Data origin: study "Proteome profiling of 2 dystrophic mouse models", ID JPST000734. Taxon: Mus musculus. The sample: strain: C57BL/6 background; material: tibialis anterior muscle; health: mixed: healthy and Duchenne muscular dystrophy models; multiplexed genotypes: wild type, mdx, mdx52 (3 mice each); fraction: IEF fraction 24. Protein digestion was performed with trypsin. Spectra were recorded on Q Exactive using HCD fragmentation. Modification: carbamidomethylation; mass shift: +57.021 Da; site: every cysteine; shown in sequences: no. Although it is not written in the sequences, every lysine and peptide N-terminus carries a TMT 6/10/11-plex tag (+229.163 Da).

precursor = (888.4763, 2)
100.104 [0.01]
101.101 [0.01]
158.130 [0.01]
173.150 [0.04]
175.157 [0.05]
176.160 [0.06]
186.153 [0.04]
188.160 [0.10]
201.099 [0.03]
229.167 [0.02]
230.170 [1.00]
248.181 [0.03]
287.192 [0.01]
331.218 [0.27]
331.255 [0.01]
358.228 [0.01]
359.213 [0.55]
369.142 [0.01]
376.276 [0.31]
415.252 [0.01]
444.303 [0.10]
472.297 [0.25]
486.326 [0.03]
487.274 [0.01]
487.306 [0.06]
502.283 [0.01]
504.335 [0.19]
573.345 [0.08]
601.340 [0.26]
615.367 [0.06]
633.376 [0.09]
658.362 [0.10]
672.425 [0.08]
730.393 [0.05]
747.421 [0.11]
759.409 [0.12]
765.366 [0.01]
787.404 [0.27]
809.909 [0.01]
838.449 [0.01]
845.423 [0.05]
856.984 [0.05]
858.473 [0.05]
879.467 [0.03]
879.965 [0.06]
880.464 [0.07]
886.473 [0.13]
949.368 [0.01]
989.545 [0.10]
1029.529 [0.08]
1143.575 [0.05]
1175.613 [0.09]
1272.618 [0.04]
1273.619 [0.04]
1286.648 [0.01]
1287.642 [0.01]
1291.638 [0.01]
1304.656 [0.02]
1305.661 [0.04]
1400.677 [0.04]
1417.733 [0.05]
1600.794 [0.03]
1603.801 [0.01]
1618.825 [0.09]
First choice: ELEGEVE[Methyl]NEQK
Reliability: 0.90
Mods: methylation on E7; Elemental formula: C70[13C]8H128N16[15N]2O28; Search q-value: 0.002; Measured neutral mass: 1774.938 Da; Order taken from the database: none
What each peak is:
100.104 [0.01] (?)
101.101 [0.01] (?)
158.130 [0.01] (?)
173.150 [0.04] (?)
175.157 [0.05] (?)
176.160 [0.06] (?)
186.153 [0.04] (?)
188.160 [0.10] (?)
201.099 [0.03] (?)
229.167 [0.02] (?)
230.170 [1.00] (cleaved tag)
248.181 [0.03] (?)
287.192 [0.01] (?)
331.218 [0.27] (a1)
331.255 [0.01] (?)
358.228 [0.01] (?)
359.213 [0.55] (b1)
369.142 [0.01] (?)
376.276 [0.31] (y1)
415.252 [0.01] (?)
444.303 [0.10] (a2)
472.297 [0.25] (b2)
486.326 [0.03] (y2-H2O)
487.274 [0.01] (?)
487.306 [0.06] (y2-NH3)
502.283 [0.01] (?)
504.335 [0.19] (y2)
573.345 [0.08] (a3)
601.340 [0.26] (b3)
615.367 [0.06] (y3-H2O)
633.376 [0.09] (y3)
658.362 [0.10] (b4)
672.425 [0.08] (?)
730.393 [0.05] (y4-NH3)
747.421 [0.11] (y4)
759.409 [0.12] (a5)
765.366 [0.01] (?)
787.404 [0.27] (b5)
809.909 [0.01] (?)
838.449 [0.01] (?)
845.423 [0.05] (?)
856.984 [0.05] (?)
858.473 [0.05] (a6)
879.467 [0.03] (precursor-H2O 2+)
879.965 [0.06] (precursor-NH3 2+)
880.464 [0.07] (precursor-NH3 2+ iso1)
886.473 [0.13] (b6)
949.368 [0.01] (?)
989.545 [0.10] (y6)
1029.529 [0.08] (b7)
1143.575 [0.05] (b8)
1175.613 [0.09] (y8)
1272.618 [0.04] (b9)
1273.619 [0.04] (b9 iso1)
1286.648 [0.01] (y9-H2O)
1287.642 [0.01] (y9-H2O iso1)
1291.638 [0.01] (?)
1304.656 [0.02] (y9)
1305.661 [0.04] (?)
1400.677 [0.04] (b10)
1417.733 [0.05] (y10)
1600.794 [0.03] (?)
1603.801 [0.01] (?)
1618.825 [0.09] (?)